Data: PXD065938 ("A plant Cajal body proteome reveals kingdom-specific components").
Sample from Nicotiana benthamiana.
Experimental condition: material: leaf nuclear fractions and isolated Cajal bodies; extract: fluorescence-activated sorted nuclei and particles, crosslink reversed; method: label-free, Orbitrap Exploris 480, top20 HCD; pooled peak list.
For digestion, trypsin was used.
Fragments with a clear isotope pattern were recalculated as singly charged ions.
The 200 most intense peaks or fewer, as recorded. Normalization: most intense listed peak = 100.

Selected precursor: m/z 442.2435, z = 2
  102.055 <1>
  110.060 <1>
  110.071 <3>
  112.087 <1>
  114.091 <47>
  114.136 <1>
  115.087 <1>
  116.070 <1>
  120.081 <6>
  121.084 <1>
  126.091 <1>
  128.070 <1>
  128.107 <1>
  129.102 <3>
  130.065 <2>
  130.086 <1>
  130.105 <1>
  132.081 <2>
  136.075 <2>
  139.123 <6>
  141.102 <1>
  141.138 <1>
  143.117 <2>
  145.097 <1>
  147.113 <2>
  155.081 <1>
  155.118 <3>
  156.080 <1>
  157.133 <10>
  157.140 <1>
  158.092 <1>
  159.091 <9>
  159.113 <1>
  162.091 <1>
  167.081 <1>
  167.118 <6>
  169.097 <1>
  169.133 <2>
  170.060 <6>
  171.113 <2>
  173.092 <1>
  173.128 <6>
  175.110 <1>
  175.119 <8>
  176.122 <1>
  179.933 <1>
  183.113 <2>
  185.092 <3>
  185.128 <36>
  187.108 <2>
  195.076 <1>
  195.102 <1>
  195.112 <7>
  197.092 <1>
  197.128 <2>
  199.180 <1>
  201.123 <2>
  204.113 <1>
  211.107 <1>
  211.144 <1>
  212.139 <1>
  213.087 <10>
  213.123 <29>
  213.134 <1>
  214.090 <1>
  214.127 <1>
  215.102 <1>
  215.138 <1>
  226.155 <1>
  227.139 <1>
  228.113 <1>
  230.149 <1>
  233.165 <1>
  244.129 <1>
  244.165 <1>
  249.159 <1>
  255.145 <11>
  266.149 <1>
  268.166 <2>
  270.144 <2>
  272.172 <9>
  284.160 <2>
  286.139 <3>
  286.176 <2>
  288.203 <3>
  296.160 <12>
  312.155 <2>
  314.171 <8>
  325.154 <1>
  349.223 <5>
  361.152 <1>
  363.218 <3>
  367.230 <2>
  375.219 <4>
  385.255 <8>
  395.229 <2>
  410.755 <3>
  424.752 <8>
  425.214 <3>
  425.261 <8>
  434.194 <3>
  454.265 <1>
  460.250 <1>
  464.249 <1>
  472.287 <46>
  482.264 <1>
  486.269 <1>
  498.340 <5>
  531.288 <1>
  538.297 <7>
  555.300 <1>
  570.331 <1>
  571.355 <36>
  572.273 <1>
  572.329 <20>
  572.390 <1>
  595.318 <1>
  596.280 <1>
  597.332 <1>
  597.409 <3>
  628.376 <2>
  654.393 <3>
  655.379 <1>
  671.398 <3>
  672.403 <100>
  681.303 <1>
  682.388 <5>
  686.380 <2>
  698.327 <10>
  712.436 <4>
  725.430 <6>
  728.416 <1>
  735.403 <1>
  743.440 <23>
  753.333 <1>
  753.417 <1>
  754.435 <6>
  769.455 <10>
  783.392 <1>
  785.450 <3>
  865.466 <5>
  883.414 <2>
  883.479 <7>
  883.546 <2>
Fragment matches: no ion series assigned
Proposed sequence: unassigned
Neutral mass: 882.472 Da